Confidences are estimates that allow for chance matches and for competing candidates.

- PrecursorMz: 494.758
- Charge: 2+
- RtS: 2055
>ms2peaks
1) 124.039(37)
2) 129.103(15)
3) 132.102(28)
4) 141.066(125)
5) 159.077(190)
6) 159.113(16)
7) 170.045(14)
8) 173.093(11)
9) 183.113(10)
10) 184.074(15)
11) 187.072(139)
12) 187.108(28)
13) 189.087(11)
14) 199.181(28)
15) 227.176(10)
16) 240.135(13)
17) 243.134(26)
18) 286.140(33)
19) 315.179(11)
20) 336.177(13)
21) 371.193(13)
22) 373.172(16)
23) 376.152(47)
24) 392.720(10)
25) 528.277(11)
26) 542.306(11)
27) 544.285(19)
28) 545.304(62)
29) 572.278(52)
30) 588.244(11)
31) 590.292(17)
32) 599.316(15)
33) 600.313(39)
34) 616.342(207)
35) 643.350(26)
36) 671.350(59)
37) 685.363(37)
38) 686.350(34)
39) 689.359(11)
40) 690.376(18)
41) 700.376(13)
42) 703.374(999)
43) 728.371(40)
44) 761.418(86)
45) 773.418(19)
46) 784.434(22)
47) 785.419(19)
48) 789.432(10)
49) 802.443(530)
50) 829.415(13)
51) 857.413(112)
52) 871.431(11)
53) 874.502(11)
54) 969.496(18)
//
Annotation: 132.102 y1, 159.077 a2, 159.113 internal VS-28, 187.072 b2, 187.108 internal VS, 243.134 y2-18, 286.140 b3, 315.179 internal SAR, 371.193 y3-18, 373.172 b4, 392.720 y7-18^2+, 528.277 y4-17, 545.304 y4, 599.316 y5-17, 600.313 b6, 616.342 y5, 685.363 y6-18, 686.350 y6-17, 700.376 a7, 703.374 y6, 728.371 b7, 784.434 y7-18, 785.419 y7-17, 802.443 y7, 829.415 a8, 857.413 b8
ID: GEVSARQEL
Probability: 99%
Other possibilities: n/a
Monoisotopic mass: 987.4985 Da; Matched intensity: 78%; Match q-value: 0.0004; From protein: Elongation factor 2 (EEF2, P13639); Location: 620-628; Taxon: Homo sapiens; Measured neutral mass: 987.501 Da

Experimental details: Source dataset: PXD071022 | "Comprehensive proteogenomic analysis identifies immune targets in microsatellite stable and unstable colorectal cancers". The sample is from Homo sapiens. Take into account that no protease digestion was applied to these peptides. Instrument = Orbitrap Ascend.